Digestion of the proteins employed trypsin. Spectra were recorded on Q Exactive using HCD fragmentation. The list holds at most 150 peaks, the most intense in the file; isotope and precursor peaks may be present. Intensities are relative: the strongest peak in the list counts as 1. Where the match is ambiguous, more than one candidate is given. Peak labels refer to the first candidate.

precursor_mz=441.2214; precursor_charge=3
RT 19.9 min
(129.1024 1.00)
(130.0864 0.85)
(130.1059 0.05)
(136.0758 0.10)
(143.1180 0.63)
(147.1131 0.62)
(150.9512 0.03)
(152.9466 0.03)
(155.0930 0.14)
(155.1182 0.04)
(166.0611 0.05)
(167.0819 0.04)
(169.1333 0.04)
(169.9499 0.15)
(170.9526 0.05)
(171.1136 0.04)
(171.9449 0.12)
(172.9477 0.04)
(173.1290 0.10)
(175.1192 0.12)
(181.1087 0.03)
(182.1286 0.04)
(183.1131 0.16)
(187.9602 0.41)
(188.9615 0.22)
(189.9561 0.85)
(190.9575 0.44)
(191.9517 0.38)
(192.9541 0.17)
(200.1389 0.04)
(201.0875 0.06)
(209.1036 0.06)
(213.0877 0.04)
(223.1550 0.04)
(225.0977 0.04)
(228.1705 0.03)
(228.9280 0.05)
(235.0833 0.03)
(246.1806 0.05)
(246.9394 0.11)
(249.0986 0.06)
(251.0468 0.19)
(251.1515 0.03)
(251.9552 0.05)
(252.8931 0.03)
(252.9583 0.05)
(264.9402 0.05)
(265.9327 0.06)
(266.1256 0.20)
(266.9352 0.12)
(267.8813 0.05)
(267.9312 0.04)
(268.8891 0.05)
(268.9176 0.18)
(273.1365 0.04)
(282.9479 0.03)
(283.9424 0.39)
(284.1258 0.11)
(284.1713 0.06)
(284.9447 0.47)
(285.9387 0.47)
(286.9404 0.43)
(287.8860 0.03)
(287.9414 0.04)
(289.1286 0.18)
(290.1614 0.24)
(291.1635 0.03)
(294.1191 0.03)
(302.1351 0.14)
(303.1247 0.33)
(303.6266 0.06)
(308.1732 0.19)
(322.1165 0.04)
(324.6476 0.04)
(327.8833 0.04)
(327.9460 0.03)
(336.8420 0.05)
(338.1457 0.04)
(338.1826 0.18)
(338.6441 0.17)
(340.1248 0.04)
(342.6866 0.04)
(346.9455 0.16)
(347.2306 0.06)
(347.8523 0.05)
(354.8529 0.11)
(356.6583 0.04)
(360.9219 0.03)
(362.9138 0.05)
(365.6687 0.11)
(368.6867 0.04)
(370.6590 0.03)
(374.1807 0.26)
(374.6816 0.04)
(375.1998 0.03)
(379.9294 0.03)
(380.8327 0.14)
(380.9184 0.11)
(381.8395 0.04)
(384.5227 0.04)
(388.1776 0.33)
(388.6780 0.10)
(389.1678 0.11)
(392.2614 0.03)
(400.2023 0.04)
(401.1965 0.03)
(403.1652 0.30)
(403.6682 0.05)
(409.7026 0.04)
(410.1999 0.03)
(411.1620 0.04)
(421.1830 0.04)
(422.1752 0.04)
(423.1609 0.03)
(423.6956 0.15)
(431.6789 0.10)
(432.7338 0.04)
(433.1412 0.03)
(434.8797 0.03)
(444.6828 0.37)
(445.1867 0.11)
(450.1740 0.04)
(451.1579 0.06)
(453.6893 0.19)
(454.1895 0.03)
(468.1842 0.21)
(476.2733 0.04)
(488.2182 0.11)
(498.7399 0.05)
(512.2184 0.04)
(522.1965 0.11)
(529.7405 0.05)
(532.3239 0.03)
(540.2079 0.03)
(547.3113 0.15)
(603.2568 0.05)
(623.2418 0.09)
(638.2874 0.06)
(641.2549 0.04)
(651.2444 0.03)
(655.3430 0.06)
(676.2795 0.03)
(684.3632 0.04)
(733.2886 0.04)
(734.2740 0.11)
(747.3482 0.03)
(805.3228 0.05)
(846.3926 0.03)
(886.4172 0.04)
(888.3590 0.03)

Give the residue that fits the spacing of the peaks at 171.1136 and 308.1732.
Observed difference: 137.0596. Matching residue: histidine (H). Residue mass: 137.0589.

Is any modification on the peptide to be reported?
No, nothing to report.

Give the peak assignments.
147.1131 -> y1, 246.1806 -> y2, 347.2306 -> y3, 476.2733 -> y4, 547.3113 -> y5, 684.3632 -> y6, 342.6866 -> y6++, 400.2023 -> y7++, 886.4172 -> y8, 384.5227 -> y10+++, 171.1136 -> b2, 308.1732 -> b3, 638.2874 -> b6, 388.1776 -> b7++, 846.3926 -> b8, 423.6956 -> b8++, 488.2182 -> b9++, 129.1024 -> y1-H2O, 130.0864 -> y1-NH3, 228.1705 -> y2-H2O, 498.7399 -> y9-H2O++, 290.1614 -> b3-H2O, 529.7405 -> b10-H2O++, 143.1180 -> a2, 284.1258 -> internal AET-H2O, 302.1351 -> internal AET, 322.1165 -> internal SDH-H2O, 338.1457 -> internal HAE, 340.1248 -> internal SDH, 411.1620 -> internal SDHA, 468.1842 -> internal HQSD, 130.1059 -> y1-H2O isotope, 291.1635 -> b3-H2O isotope, 388.6780 -> b7++ isotope

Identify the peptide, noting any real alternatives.
  GLHQSDHAETVK (confidence 99%)